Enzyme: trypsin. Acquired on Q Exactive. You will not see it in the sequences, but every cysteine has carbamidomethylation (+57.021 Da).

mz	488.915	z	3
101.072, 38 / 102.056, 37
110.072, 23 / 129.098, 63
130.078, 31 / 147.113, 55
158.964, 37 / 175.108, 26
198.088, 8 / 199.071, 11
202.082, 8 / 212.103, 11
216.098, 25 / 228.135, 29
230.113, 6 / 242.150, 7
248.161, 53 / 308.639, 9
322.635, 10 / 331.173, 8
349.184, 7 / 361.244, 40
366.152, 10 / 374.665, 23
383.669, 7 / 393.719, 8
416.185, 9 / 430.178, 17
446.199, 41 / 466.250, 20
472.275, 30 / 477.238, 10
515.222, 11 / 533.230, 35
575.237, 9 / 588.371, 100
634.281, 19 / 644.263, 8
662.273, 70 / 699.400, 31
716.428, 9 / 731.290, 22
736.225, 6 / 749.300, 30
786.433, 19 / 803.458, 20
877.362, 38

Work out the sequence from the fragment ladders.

The neutral mass calculated from the precursor m/z 488.915 and charge 3+ is 1463.723 Da.

y-ion ladder, read starting at the C-terminus, from H2O plus a proton (19.018):
y1 147.113: +128.095 = K
y2 248.161: +101.048 = T
y3 361.244: +113.083 = L/I
y5 588.371: +227.127 = a gap (could be A + R, or L/I + N, or Q + V, in either order)
y6 716.428: +128.057 = Q
y7 803.458: +87.030 = S
The gap from the last y ion to the whole peptide (MH+) is 661.27, which corresponds to residues not identified by this step

b ions read from the N-terminal end; the starting point is a proton (1.007):
b 331.173: +330.166 = residues not identified by this step
b 446.199: +115.026 = perhaps D
b 533.230: +87.031 = S
b 662.273: +129.043 = E
b 749.300: +87.027 = S
b 877.362: +128.062 = Q

These singly charged ions give only part of the sequence: [gap 330.166][gap 115.026]SESQ[gap 227.127]LTK. Mass does not tell L from I, so L stands for either.

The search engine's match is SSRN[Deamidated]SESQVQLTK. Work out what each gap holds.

- SSR: calculated 330.165, observed 330.166
- N[Deamidated]: calculated 115.027, observed 115.026
- VQ: calculated 227.127, observed 227.127
Its calculated mass is 1463.722 Da, and the precursor gives 1463.723.

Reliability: firm
Interpreted peaks: 101.072 -> imm Q | 102.056 -> imm E | 147.113 -> y_1 | 198.088 -> internal-SQ-18 | 216.098 -> internal-SQ | 228.135 -> internal-QV | 242.150 -> internal-QL | 248.161 -> y_2 | 322.635 -> b_6-18^2 | 331.173 -> b_3 | 361.244 -> y_3 | 366.152 -> b_7-18^2 | 393.719 -> y_7-17^2 | 430.178 -> b_8-18^2 | 446.199 -> b_4 | 472.275 -> y_4-17 | 515.222 -> b_5-18 | 533.230 -> b_5 | 588.371 -> y_5 | 634.281 -> a_6 | 644.263 -> b_6-18 | 662.273 -> b_6 | 699.400 -> y_6-17 | 716.428 -> y_6 | 731.290 -> b_7-18 | 749.300 -> b_7 | 786.433 -> y_7-17 | 803.458 -> y_7 | 877.362 -> b_8